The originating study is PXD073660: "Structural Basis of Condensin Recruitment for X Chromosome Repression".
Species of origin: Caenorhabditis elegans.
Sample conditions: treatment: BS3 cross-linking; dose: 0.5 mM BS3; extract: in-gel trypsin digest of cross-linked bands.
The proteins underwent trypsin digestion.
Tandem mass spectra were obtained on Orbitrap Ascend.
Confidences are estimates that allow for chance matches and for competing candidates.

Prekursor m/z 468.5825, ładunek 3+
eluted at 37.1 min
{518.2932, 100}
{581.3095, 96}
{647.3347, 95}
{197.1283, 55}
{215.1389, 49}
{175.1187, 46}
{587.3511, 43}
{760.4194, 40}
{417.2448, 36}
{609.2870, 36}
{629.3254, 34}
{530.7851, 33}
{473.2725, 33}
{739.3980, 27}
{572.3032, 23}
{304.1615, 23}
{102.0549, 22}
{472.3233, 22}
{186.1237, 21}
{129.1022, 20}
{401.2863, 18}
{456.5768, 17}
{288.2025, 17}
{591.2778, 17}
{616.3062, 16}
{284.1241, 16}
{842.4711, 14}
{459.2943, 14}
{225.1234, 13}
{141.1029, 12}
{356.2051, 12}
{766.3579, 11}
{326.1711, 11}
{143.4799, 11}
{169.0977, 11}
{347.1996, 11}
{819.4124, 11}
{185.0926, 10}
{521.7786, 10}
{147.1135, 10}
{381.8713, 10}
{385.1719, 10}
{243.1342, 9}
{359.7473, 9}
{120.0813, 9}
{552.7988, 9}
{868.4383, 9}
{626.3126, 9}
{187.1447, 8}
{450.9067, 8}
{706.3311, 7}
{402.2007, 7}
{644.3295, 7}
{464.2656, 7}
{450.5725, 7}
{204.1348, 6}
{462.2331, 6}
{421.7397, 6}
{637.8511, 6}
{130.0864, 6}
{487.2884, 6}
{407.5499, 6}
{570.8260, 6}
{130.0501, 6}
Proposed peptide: ELTDK(+57.02)IETLER, fairly high
Mods: carbamidomethylation on K5
Chemical formula: C59H102N16O23
Error: -3.3 ppm
Intensity explained: 58%
Stretches of unproven order: none
Annotated peaks: y1 = 175.1187; y2 = 304.1615; y3 = 417.2448; y4 = 518.2932; y5 = 647.3347; y6 = 760.4194; y7^2+ = 473.2725; y8^2+ = 530.7851; y9^2+ = 581.3095; y10^2+ = 637.8511; b2 = 243.1342; b5 = 644.3295; y5-H2O = 629.3254; y7-H2O^2+ = 464.2656; y8-H2O^2+ = 521.7786; y9-H2O^2+ = 572.3032; b2-H2O = 225.1234; b3-H2O = 326.1711; b5-H2O = 626.3126; b6-H2O = 739.3980; b7-H2O = 868.4383; a1 = 102.0549; a2 = 215.1389; internal-TDK(+57.02) = 402.2007